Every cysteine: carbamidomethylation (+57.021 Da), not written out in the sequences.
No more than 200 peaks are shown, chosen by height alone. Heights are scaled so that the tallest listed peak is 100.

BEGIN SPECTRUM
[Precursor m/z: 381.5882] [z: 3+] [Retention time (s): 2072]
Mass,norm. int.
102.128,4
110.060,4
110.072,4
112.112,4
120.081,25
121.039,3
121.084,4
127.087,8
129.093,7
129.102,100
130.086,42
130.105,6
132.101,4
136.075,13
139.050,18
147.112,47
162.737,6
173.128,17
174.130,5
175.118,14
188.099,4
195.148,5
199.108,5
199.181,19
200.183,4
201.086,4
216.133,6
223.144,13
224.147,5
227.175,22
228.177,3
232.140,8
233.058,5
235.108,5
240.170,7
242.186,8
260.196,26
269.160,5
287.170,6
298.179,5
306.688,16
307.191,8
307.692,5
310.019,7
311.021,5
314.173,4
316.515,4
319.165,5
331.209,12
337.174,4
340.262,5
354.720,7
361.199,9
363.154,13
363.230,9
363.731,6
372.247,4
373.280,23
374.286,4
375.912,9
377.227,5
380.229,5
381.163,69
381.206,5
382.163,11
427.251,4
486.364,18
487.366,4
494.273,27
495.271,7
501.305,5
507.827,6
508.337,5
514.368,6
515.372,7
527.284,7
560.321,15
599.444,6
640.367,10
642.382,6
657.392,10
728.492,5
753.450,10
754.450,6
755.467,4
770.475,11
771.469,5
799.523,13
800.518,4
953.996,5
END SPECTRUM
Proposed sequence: KSKAELLLLK, confident, 99%
Calculated monoisotopic mass: 1141.7434 Da
Share of listed intensity explained: 42%
Cleavages seen: 9 of 9
Protein match: General transcription factor 3C polypeptide 2 (GTF3C2, Q8WUA4)
Protein positions: 146-155
Residues whose order the peaks leave open: none
Peak annotations:
m/z 129.102: y_1-18
m/z 130.086: y_1-17
m/z 130.105: y_1-18 M+1
m/z 147.112: y_1
m/z 199.108: b_2-17
m/z 216.133: b_2
m/z 242.186: y_2-18
m/z 260.196: y_2
m/z 269.160: int SKA-18
m/z 287.170: int SKA
m/z 314.173: int AEL
m/z 373.280: y_3
m/z 374.286: y_3 M+1
m/z 375.912: parent-17^3+
m/z 377.227: b_7-17^2+
m/z 427.251: int AELL
m/z 486.364: y_4
m/z 487.366: y_4 M+1
m/z 507.827: y_9^2+
m/z 527.284: b_5-17
m/z 599.444: y_5
m/z 640.367: b_6-17
m/z 657.392: b_6
m/z 728.492: y_6
m/z 753.450: b_7-17
m/z 754.450: b_7-17 M+1
m/z 770.475: b_7
m/z 799.523: y_7

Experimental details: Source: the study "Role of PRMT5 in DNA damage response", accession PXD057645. The sample is from Homo sapiens. Conditions of this sample: treatment: untreated. The proteins were cleaved with trypsin. The fragmentation method was HCD, and the measurements were made on Orbitrap Exploris 240.